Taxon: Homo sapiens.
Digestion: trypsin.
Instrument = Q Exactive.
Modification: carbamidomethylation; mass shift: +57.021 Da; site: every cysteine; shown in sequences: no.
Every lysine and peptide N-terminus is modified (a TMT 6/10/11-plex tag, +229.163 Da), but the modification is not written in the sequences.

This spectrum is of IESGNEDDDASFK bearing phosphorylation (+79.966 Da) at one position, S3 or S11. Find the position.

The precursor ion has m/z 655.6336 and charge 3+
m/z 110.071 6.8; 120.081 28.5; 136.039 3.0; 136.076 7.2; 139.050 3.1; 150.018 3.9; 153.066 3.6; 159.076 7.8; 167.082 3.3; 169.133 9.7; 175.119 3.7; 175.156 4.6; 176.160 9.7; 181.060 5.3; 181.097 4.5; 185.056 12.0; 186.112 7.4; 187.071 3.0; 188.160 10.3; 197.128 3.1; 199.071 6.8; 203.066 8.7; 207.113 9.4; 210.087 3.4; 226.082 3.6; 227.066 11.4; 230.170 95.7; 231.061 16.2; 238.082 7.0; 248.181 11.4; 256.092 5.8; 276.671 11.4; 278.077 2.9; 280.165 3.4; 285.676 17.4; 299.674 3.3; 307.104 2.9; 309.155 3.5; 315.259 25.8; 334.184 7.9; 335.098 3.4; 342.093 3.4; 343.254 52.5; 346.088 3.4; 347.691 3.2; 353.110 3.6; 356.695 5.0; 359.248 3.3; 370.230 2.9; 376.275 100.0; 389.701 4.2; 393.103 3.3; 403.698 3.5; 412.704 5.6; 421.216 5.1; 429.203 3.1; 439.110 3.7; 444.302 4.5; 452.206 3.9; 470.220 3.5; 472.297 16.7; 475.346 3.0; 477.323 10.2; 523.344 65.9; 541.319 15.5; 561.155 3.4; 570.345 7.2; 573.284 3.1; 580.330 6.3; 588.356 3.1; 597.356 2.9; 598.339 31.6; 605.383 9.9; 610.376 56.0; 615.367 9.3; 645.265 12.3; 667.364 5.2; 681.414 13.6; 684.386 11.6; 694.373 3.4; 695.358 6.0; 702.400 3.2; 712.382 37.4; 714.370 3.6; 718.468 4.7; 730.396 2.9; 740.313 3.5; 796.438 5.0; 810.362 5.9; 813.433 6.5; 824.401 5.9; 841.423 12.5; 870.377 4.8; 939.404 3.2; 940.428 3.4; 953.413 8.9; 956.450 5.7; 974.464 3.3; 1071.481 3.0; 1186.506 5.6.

With the modification at S3, the peptide reads IES(ph)GNEDDDASFK. Ion(s) y_3 at 610.376, y_4 at 681.414 and b_5 at 810.362: match for S3, no match for S11.

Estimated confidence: 0.99
Fragment assignments: immonium F = 120.08, int AS = 159.08, int DA = 187.07, int DD-CO = 203.07, intact tag = 230.17, int DD = 231.06, a_1 = 315.26, b_1 = 343.25, int DDD = 346.09, y_1-NH3 = 359.25, y_1 = 376.28, a_2 = 444.30, b_2 = 472.30, y_2 = 523.34, b_3-H3PO4 = 541.32, b_4-H3PO4 = 598.34, y_3 = 610.38, y_4 = 681.41, b_5-H3PO4 = 712.38, y_5 = 796.44, b_5 = 810.36, b_6-H3PO4 = 841.42, b_6 = 939.40, b_7-H3PO4 = 956.45, b_8-H3PO4 = 1071.48, b_9-H3PO4 = 1186.51